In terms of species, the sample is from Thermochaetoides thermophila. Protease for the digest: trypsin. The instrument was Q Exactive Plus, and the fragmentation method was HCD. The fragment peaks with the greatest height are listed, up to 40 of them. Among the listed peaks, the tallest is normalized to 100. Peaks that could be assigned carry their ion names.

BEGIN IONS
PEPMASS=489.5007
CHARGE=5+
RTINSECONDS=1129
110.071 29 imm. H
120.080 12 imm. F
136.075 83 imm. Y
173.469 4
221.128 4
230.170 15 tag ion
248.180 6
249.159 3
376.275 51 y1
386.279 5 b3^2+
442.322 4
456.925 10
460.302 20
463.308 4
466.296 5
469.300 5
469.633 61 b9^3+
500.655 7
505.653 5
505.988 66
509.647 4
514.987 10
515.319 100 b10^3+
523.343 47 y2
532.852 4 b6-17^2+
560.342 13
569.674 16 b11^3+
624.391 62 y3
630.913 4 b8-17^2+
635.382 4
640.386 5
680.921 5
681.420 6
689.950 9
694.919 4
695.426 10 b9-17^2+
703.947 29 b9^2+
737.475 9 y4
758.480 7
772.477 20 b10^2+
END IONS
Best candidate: (tmt)-AK(tmt)LPGRPVEHYLTFK(tmt)
Match confidence: 0.99
Molecular formula: C107[13C]12H190N25[15N]3O26
Calculated monoisotopic mass: 2442.4720 Da
Error: -2.0 ppm
Source protein: sphingolipid C(9)-methyltransferase (CTHT_0071450, G0SFN1)
Organism: Chaetomium thermophilum
Precursor neutral mass: 2442.467 Da
Residues the ladder does not order: A1-L3, P4-E9